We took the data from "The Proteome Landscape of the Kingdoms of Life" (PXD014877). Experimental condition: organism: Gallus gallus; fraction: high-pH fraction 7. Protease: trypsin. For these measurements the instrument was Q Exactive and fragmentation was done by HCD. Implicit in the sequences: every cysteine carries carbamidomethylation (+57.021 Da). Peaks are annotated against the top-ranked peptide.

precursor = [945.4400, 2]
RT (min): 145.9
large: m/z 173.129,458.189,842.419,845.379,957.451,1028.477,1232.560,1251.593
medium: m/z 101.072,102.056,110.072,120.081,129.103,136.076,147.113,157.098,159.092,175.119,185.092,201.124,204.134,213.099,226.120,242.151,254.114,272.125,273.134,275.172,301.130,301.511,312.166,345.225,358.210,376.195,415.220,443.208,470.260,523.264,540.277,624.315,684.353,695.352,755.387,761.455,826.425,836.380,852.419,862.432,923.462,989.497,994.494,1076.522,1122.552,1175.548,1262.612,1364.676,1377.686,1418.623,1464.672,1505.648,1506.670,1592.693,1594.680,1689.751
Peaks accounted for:
y1 +R: 175.12
y3 +SN: 376.20
y4 +F: 523.26
y5 +T: 624.32
y6 +A: 695.35
y7 +F: 842.42
y8 +D: 957.45
y9 +A: 1028.48
y10 +F: 1175.55
y11 +G: 1232.56
y13 +GE: 1418.62
y14 +S: 1505.65
y15 +S: 1592.69
y16 +P: 1689.75
y16++: 845.38
b2 +SI: 201.12
y16-H2O++: 836.38
a2: 173.13
int PS-CO: 157.10
int PS: 185.09
int PSS-H2O: 254.11
int PSS: 272.13
int PSSGE: 458.19
imm. E: 102.06
imm. F: 120.08
First choice: SIPSSGEGFADFATFSNR
Certainty: secure, 99%
Modified residues: none
Theoretical neutral mass: 1888.8592 Da
Precursor mass error: +3.3 ppm
Bond coverage: 14 of 17
Stretches of unproven order: S1-I2, G6-E7, S16-N17